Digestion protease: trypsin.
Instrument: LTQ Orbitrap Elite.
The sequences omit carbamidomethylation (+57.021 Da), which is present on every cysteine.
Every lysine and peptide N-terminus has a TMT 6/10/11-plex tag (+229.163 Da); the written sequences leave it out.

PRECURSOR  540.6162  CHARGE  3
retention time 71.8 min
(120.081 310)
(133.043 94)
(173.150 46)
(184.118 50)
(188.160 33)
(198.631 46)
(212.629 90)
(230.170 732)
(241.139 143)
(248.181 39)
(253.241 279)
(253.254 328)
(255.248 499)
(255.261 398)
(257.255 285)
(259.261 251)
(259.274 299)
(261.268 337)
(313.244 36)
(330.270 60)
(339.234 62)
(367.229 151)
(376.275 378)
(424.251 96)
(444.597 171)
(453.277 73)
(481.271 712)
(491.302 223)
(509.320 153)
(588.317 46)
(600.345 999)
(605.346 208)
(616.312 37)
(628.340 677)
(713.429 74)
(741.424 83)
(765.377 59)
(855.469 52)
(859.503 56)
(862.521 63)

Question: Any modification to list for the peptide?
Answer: No modifications to list.

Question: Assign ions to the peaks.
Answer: 376.275 [y1 +K] | 491.302 [y2 +D] | 605.346 [y3 +N] | 765.377 [y4 +C] | 367.229 [b1 +H] | 184.118 [b1++] | 424.251 [b2 +G] | 212.629 [b2++] | 481.271 [b3 +G] | 241.139 [b3++] | 628.340 [b4 +F] | 741.424 [b5 +L] | 855.469 [b6 +N] | 588.317 [y3-NH3] | 339.234 [a1] | 453.277 [a3] | 600.345 [a4] | 713.429 [a5] | 120.081 [imm. F] | 133.043 [imm. C(cam)] | 230.170 [cleaved tag]

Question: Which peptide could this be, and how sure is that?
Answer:
  HGGFLNCNDK (prob. 0.99)

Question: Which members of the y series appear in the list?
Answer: y1, y2, y3 and y4.

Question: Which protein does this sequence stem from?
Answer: alpha-L-fucosidase (MGAL_10B027816, A0A8B6FY47), residues 264 to 273; the same sequence is also encoded elsewhere (other genes: 1).

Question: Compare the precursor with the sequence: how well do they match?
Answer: Calculation gives m/z 540.6170, hence an error of -1.5 ppm.